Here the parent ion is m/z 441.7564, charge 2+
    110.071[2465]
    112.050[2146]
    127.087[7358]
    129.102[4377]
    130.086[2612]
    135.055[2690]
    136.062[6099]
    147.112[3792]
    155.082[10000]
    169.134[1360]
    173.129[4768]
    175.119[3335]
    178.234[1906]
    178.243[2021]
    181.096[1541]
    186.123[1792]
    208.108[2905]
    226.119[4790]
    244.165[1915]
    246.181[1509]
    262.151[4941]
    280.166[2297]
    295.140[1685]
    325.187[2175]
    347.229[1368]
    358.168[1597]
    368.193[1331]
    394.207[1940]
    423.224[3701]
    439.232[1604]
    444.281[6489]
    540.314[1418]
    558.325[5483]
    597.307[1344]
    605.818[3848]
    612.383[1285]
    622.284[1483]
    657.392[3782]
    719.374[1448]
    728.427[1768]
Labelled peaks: 147.112 y(1), 246.181 y(2), 347.229 y(3), 444.281 y(4), 558.325 y(5), 657.392 y(6), 728.427 y(7), 155.082 b(2), 226.119 b(3), 325.187 b(4), 439.232 b(5), 129.102 y(1)-H2O, 130.086 y(1)-NH3, 540.314 y(5)-H2O, 208.108 b(3)-H2O, 719.374 b(8)-NH3, 127.087 a(2)
Match: [Delta:H(2)C(2)]-AGAVNPTVK
Est. probability: 90%
Calculated monoisotopic mass: 881.4971 Da | Precursor error: +1.3 ppm | Intensity explained: 52% | Taxon: Homo sapiens | Observed mass: 881.498 Da | Residues whose order the peaks leave open: A1-G2

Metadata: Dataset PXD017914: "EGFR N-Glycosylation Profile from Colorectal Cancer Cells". Source organism: Homo sapiens. The sample: material: EGFR immunoprecipitate from colorectal cancer cells (in-gel digest); extract: EGFR immunoprecipitation, ~170 kDa gel band. Digestion was done with trypsin. Acquired on Orbitrap Fusion with HCD.